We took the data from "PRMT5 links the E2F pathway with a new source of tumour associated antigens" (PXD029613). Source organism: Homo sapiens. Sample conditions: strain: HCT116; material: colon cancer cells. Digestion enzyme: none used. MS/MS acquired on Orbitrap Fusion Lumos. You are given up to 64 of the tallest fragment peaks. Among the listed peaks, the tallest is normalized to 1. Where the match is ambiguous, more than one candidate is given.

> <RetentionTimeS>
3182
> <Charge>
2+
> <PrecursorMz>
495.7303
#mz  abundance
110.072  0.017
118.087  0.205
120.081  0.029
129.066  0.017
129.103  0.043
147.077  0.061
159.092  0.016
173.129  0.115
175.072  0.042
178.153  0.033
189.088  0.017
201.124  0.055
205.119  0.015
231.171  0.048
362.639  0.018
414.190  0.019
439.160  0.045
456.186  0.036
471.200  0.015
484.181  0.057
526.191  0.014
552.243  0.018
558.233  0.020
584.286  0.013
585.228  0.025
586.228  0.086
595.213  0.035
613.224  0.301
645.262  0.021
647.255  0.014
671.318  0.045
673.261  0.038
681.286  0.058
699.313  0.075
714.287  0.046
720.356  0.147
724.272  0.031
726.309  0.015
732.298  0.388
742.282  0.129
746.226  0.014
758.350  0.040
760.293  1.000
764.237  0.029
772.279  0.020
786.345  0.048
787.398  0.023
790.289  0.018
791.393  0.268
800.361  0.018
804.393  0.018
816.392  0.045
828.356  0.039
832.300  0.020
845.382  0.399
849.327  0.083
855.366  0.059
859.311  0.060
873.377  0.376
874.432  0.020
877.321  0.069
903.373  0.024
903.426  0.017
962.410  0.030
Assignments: imm. H at 110.072 | y1 at 118.087 | imm. F at 120.081 | a2 at 147.077 | b2 at 175.072 | y2 at 231.171 | int(DGHE) at 439.160 | a5 at 456.186 | int(GHEF) at 471.200 | b5 at 484.181 | a6 at 585.228 | b6-18 at 595.213 | b6 at 613.224 | a7 at 732.298 | b7-18 at 742.282 | b7 at 760.293 | y7 at 816.392 | a8 at 845.382 | b8-18 at 855.366 | b8 at 873.377 | y8 at 903.426
Potential peptides:
1) SSDGHEFIV, confident, 99%
Monoisotopic mass: 989.4454 Da
Matched intensity: 65%
Protein match: Elongin-C (ELOC, Q15369)
Location: 23-31
Protein's organism: Homo sapiens
Observed mass: 989.446 Da
Order not shown by the fragments: D3-H5